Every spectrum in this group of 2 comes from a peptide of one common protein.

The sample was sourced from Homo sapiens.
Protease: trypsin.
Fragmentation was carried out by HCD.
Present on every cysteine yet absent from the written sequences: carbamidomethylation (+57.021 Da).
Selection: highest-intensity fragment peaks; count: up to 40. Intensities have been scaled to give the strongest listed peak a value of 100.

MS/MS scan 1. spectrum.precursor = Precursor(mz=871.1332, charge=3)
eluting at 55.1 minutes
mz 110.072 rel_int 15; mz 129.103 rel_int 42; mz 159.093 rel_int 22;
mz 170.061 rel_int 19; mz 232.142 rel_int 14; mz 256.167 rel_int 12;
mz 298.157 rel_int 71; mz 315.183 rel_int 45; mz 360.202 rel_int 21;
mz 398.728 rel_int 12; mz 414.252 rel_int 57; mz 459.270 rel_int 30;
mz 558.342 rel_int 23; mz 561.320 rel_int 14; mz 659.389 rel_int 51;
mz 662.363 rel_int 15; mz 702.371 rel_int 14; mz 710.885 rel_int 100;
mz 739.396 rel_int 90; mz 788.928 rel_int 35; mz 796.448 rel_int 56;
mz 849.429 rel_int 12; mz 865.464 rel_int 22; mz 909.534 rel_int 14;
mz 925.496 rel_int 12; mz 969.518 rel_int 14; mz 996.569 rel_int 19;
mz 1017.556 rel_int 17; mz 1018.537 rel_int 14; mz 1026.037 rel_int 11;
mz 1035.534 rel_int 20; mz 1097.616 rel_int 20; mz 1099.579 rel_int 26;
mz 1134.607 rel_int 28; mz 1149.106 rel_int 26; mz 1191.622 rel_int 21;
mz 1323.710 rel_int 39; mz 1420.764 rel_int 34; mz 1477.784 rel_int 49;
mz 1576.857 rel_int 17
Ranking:
#1 WKVFNSSSVVGPPETSLHTVVQGR, 99%
What each peak is:
mz 110.072 rel_int 15 ion immonium H; mz 129.103 rel_int 42 ion unknown; mz 159.093 rel_int 22 ion immonium W;
mz 170.061 rel_int 19 ion unknown; mz 232.142 rel_int 14 ion y2; mz 256.167 rel_int 12 ion int. VVG;
mz 298.157 rel_int 71 ion b2-NH3; mz 315.183 rel_int 45 ion b2; mz 360.202 rel_int 21 ion y3;
mz 398.728 rel_int 12 ion y7^2+; mz 414.252 rel_int 57 ion b3; mz 459.270 rel_int 30 ion y4;
mz 558.342 rel_int 23 ion y5; mz 561.320 rel_int 14 ion b4; mz 659.389 rel_int 51 ion y6;
mz 662.363 rel_int 15 ion y12^2+; mz 702.371 rel_int 14 ion y13-NH3^2+; mz 710.885 rel_int 100 ion y13^2+;
mz 739.396 rel_int 90 ion y14^2+; mz 788.928 rel_int 35 ion y15^2+; mz 796.448 rel_int 56 ion y7;
mz 849.429 rel_int 12 ion b7; mz 865.464 rel_int 22 ion p-NH3^3+; mz 909.534 rel_int 14 ion y8;
mz 925.496 rel_int 12 ion y18^2+; mz 969.518 rel_int 14 ion unknown; mz 996.569 rel_int 19 ion y9;
mz 1017.556 rel_int 17 ion unknown; mz 1018.537 rel_int 14 ion unknown; mz 1026.037 rel_int 11 ion y20^2+;
mz 1035.534 rel_int 20 ion b9; mz 1097.616 rel_int 20 ion y10; mz 1099.579 rel_int 26 ion y21^2+;
mz 1134.607 rel_int 28 ion b10; mz 1149.106 rel_int 26 ion y22^2+; mz 1191.622 rel_int 21 ion b11;
mz 1323.710 rel_int 39 ion y12; mz 1420.764 rel_int 34 ion y13; mz 1477.784 rel_int 49 ion y14;
mz 1576.857 rel_int 17 ion y15

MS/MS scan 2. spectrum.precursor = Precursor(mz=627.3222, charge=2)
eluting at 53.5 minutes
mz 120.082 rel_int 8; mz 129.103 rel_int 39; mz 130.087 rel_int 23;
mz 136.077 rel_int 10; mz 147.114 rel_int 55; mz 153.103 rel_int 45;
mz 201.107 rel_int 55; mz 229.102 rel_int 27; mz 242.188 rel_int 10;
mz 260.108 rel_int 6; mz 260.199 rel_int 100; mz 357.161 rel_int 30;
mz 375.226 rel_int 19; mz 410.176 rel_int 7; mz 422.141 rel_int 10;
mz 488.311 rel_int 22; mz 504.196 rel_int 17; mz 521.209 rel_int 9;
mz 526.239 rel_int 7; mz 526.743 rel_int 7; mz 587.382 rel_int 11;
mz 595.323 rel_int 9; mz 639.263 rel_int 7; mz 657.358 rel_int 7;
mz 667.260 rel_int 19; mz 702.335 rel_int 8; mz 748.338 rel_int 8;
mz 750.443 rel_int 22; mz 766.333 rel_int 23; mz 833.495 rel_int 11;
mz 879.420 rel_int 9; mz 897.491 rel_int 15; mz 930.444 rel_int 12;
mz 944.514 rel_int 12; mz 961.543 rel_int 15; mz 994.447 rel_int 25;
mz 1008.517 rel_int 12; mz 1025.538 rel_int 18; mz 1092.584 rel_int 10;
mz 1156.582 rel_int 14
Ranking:
#1 PMQM(+15.99)YVLDIK, 99%
What each peak is:
mz 120.082 rel_int 8 ion unknown; mz 129.103 rel_int 39 ion y1-H2O; mz 130.087 rel_int 23 ion y1-NH3;
mz 136.077 rel_int 10 ion immonium Y; mz 147.114 rel_int 55 ion y1; mz 153.103 rel_int 45 ion unknown;
mz 201.107 rel_int 55 ion a2; mz 229.102 rel_int 27 ion b2; mz 242.188 rel_int 10 ion y2-H2O;
mz 260.108 rel_int 6 ion int. MQ; mz 260.199 rel_int 100 ion y2; mz 357.161 rel_int 30 ion b3;
mz 375.226 rel_int 19 ion y3; mz 410.176 rel_int 7 ion int. M(+15.99)YV; mz 422.141 rel_int 10 ion unknown;
mz 488.311 rel_int 22 ion y4; mz 504.196 rel_int 17 ion b4; mz 521.209 rel_int 9 ion unknown;
mz 526.239 rel_int 7 ion unknown; mz 526.743 rel_int 7 ion unknown; mz 587.382 rel_int 11 ion y5;
mz 595.323 rel_int 9 ion p-CH4SO^2+; mz 639.263 rel_int 7 ion a5; mz 657.358 rel_int 7 ion unknown;
mz 667.260 rel_int 19 ion b5; mz 702.335 rel_int 8 ion b6-CH4SO; mz 748.338 rel_int 8 ion unknown;
mz 750.443 rel_int 22 ion y6; mz 766.333 rel_int 23 ion b6; mz 833.495 rel_int 11 ion unknown;
mz 879.420 rel_int 9 ion b7; mz 897.491 rel_int 15 ion y7; mz 930.444 rel_int 12 ion b8-CH4SO;
mz 944.514 rel_int 12 ion unknown; mz 961.543 rel_int 15 ion y8-CH4SO; mz 994.447 rel_int 25 ion b8;
mz 1008.517 rel_int 12 ion y8-NH3; mz 1025.538 rel_int 18 ion y8; mz 1092.584 rel_int 10 ion y9-CH4SO;
mz 1156.582 rel_int 14 ion y9

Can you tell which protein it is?
F-box only protein 42 (FBXO42, Q6P3S6).

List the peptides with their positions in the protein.
PMQMYVLDIK (643-652), WKVFNSSSVVGPPETSLHTVVQGR (662-685).

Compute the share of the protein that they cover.
They cover 5% of the protein, 34 of its 717 residues.